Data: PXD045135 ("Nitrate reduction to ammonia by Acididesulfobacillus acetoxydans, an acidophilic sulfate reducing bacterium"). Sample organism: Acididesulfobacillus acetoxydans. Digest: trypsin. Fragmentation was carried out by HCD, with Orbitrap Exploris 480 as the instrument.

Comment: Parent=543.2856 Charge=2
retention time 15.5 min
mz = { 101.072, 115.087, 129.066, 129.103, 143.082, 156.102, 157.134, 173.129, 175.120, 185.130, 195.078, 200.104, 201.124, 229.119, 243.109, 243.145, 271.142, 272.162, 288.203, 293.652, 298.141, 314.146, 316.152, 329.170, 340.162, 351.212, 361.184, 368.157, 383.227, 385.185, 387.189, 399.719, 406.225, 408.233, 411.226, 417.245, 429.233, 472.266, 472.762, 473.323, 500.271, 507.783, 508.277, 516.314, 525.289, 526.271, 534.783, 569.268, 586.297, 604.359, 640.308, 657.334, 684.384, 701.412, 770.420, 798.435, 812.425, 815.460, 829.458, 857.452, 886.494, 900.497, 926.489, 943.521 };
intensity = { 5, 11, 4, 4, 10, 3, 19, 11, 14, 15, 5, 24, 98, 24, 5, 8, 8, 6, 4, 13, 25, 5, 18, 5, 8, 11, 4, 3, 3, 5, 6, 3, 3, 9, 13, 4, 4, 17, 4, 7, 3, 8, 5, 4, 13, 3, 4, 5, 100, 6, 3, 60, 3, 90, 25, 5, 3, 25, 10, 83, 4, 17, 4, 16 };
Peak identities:
- y1 +R, 175.120
- y3 +GE, 361.184
- y5 +PQ, 586.297
- y5^2+, 293.652
- y6 +A, 657.334
- y6^2+, 329.170
- y7 +L, 770.420
- y8 +S, 857.452
- b2 +DI, 229.119
- b3 +S, 316.152
- b4 +L, 429.233
- b5 +A, 500.271
- y5-NH3, 569.268
- y6-NH3, 640.308
- b3-H2O, 298.141
- b4-H2O, 411.226
- a2, 201.124
- int SLA, 272.162
- Imm-Q, 101.072
Peptide matches:
1) DISLAPQGER, probability 0.99
Mods: none
Formula: C45H76N14O17
Monoisotopic mass: 1084.5513 Da
Mass error: +4.9 ppm
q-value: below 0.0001
Protein: Adenosylhomocysteinase (ahcY, A0A8S0W2Z2)
Neutral mass: 1084.557 Da
Stretches of unproven order: D1-I2, P6-Q7, G8-E9
Probable second peptide in the scan: ALAQGQVELR [z=2] - b2 185.130, y2 288.203, y3 417.245, y4 516.314, y7 829.458, y8 900.497